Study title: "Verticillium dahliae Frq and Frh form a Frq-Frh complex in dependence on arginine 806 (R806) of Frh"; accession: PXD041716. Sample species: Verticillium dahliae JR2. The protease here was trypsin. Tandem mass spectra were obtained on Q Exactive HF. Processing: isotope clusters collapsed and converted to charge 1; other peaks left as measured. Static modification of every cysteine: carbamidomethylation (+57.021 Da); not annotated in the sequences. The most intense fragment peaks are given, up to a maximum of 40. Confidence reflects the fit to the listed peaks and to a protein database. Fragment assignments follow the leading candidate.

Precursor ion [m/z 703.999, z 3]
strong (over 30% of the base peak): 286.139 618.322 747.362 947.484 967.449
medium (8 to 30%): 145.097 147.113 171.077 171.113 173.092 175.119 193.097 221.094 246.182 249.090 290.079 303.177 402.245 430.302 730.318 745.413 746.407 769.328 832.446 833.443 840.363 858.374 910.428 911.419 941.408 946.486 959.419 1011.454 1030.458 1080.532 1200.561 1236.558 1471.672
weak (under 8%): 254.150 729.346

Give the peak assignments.
145.097: a2
171.113: internal LG
173.092: b2
175.119: y1
193.097: internal GY-CO
221.094: internal GY
303.177: y2
402.245: y3
618.322: y5
729.346: y6-H2O
730.318: b7
747.362: y6
840.363: b8-H2O
858.374: b8
910.428: y7
941.408: b9-H2O
959.419: b9
967.449: y8
1030.458: b10
1080.532: y9
1200.561: b12

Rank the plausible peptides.
TAGESHFQTALGYESEVQR - 0.99

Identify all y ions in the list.
y1, y2, y3, y5, y6, y7, y8 and y9.

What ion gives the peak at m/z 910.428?
The peak at m/z 910.428 is the ion y7, which here means the last 7 residues (YESEVQR), charge 1+.

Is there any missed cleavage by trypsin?
No missed sites.

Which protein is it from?
Uncharacterized protein (BJF96_g6527, A0A2J8EW78), residues 210 to 228.